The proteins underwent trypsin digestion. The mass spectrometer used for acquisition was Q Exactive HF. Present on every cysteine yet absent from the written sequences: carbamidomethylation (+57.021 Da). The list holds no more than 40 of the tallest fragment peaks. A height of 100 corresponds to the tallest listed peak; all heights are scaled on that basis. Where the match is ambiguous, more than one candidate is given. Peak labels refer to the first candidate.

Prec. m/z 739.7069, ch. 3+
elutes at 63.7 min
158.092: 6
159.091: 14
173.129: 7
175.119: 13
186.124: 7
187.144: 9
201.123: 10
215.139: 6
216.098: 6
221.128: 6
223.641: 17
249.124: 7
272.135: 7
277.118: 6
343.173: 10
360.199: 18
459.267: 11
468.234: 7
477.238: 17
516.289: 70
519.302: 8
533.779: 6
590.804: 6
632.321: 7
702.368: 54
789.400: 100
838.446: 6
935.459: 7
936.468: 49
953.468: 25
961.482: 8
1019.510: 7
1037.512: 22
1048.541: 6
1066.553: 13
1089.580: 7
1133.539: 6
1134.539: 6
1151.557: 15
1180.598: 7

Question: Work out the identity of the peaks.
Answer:
y7	789.400
y5	516.289
y6	702.368
y8	936.468
b9	953.468
y9	1037.512
y3	360.199
b9²⁺	477.238
y10	1151.557
imm W	159.091
y1	175.119
b10	1066.553
y4	459.267
y3-NH3	343.173
a2	187.144
b5-H2O	519.302
y2-NH3	272.135
b12-H2O²⁺	632.321
b9-H2O²⁺	468.234
TF internal	249.124
b9-H2O	935.459
y9-H2O	1019.510
GK internal	186.124
b11	1180.598
b10-H2O	1048.541
b11²⁺	590.804
NT internal	216.098
b2	215.139
y10-NH3	1134.539
b8	838.446
y10-H2O	1133.539
TF-CO internal	221.128
b10²⁺	533.779
y1-NH3	158.092

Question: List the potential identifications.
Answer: LTGKHETADINTFSWGVANR (very strong)

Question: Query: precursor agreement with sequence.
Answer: The expected m/z is 739.7064, making the error +0.6 ppm.

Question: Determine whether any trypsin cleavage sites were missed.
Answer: 1 missed, following K4.

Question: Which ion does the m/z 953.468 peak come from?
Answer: mz=953.468; ion=b9; description=the first 9 residues (LTGKHETAD), charge 1+

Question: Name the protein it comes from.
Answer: Glutamine synthetase (KK1_041929, A0A151R2V9), residues 292 to 311.